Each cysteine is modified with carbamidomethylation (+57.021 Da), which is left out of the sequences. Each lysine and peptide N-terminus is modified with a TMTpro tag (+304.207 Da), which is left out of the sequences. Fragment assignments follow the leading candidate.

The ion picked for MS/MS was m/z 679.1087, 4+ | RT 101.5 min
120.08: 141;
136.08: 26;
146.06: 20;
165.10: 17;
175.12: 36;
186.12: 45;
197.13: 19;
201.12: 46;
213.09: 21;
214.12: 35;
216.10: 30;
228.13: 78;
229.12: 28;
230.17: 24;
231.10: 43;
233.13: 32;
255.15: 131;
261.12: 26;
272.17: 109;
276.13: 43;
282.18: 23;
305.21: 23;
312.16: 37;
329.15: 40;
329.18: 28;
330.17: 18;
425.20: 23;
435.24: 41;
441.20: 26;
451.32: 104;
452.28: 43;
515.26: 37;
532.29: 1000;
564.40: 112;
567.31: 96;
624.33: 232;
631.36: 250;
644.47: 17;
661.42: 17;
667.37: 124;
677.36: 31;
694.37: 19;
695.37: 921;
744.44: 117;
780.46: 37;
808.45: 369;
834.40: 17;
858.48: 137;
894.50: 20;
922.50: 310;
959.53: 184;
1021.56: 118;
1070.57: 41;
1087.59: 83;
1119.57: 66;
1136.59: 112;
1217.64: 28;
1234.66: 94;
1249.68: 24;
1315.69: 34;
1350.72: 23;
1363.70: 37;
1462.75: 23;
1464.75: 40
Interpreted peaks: [(175.12, "y1 +R"), (272.17, "y2 +P"), (435.24, "y3 +Y"), (532.29, "y4 +P"), (631.36, "y5 +V"), (744.44, "y6 +L"), (858.48, "y7 +N"), (959.53, "y8 +T"), (1087.59, "y9 +Q"), (1234.66, "y10 +F"), (1363.70, "y11 +E"), (1464.75, "y12 +T"), (452.28, "b1 +F"), (567.31, "b2 +D"), (624.33, "b3 +G"), (695.37, "b4 +A"), (808.45, "b5 +L"), (922.50, "b6 +N"), (1021.56, "b7 +V"), (1136.59, "b8 +D"), (1249.68, "b9 +L"), (1350.72, "b10 +T"), (255.15, "y2-NH3"), (515.26, "y4-NH3"), (1070.57, "y9-NH3"), (1217.64, "y10-NH3"), (677.36, "b4-H2O"), (1119.57, "b8-NH3"), (667.37, "a4"), (780.46, "a5"), (894.50, "a6"), (186.12, "int(NV-CO)"), (197.13, "int(VP)"), (201.12, "int(DL-CO)"), (213.09, "int(TE-H2O)"), (214.12, "int(NV)"), (216.10, "int(TN)"), (228.13, "int(LN)"), (229.12, "int(DL)"), (231.10, "int(TE)"), (233.13, "int(PY-CO)"), (261.12, "int(PY)"), (276.13, "int(FQ)"), (312.16, "int(DLT-H2O)"), (329.15, "int(NVD)"), (329.18, "int(TNL)"), (330.17, "int(DLT)"), (120.08, "immonium F"), (136.08, "immonium Y"), (305.21, "intact tag")]
Candidate peptides:
  FDGALNVDLTEFQTNLVPYPR | 0.99
Mods: only the fixed ones | Share of listed intensity explained: 92% | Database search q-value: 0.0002 | Measured neutral mass: 2712.406 Da

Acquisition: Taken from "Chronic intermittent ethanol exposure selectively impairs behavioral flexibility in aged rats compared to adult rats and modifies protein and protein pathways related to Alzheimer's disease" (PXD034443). The material is from Rattus norvegicus. The sample: material: hippocampus; time: aged (70 weeks old at start); tmt mix: ethanol gavage and water gavage rats; fraction: 7. Proteins were digested with trypsin. Tandem mass spectra were obtained on Q Exactive HF.